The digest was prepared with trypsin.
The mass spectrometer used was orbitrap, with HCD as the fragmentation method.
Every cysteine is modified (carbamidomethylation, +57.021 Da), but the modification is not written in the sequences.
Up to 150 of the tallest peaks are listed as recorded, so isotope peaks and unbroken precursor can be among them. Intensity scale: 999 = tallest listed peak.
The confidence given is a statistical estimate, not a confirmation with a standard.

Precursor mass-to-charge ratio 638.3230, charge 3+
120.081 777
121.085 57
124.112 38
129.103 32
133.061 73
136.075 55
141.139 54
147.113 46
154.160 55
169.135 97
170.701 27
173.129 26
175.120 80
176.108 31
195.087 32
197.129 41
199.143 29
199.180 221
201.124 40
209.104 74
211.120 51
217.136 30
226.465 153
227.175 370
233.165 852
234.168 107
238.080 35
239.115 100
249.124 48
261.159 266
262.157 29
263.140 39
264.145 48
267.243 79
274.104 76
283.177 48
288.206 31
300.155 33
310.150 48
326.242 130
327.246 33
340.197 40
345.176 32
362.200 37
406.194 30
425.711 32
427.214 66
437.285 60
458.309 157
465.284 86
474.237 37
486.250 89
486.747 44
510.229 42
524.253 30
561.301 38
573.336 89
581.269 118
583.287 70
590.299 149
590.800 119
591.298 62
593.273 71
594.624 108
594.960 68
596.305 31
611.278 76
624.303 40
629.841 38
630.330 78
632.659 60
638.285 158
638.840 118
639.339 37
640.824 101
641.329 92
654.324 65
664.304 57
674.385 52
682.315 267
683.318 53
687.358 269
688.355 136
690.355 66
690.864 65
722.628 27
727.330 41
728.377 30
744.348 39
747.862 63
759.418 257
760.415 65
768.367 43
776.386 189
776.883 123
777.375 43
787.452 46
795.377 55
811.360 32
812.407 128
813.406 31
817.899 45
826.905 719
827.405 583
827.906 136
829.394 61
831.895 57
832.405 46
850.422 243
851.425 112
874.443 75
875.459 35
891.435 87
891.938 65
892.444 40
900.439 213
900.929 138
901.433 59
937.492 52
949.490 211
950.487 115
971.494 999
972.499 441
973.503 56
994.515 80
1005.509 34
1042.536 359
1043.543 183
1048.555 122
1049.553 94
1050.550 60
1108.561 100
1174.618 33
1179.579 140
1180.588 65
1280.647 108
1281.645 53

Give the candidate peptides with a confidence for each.
LFTGDVTHAPDWDAVLR
Estimated confidence: 99%

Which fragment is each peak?
120.081: imm F
121.085: imm F+i
173.129: VT-CO internal
175.120: y1
201.124: VT internal
209.104: HA internal
211.120: TH-CO internal
233.165: a2
234.168: a2+i
239.115: TH internal
249.124: FT internal
261.159: b2
274.104: TGD internal
288.206: y2
310.150: THA internal
427.214: b8-H2O²⁺
458.309: y4
486.250: y8²⁺
573.336: y5
590.299: y10²⁺
590.800: y10²⁺+i
591.298: y10²⁺+2i
640.824: y11²⁺
641.329: y11²⁺+i
690.355: y12²⁺
747.862: y13²⁺
759.418: y6
760.415: y6+i
776.386: y14²⁺
776.883: y14²⁺+i
817.899: y15-H2O²⁺
826.905: y15²⁺
827.405: y15²⁺+i
827.906: y15²⁺+2i
874.443: y7
891.435: y16-H2O²⁺
891.938: y16-H2O²⁺+i
892.444: y16-H2O²⁺+2i
900.439: y16²⁺
971.494: y8
972.499: y8+i
973.503: y8+2i
1042.536: y9
1043.543: y9+i
1179.579: y10
1180.588: y10+i
1280.647: y11
1281.645: y11+i

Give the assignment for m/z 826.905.
m/z 826.905 = y15²⁺; the last 15 residues (TGDVTHAPDWDAVLR), charge 2+.

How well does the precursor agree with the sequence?
Theoretical m/z 638.3232; mass error -0.4 ppm.

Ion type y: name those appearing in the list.
y1, y2, y4, y5, y6, y7, y8, y9, y10, y11, y12, y13, y14, y15 and y16.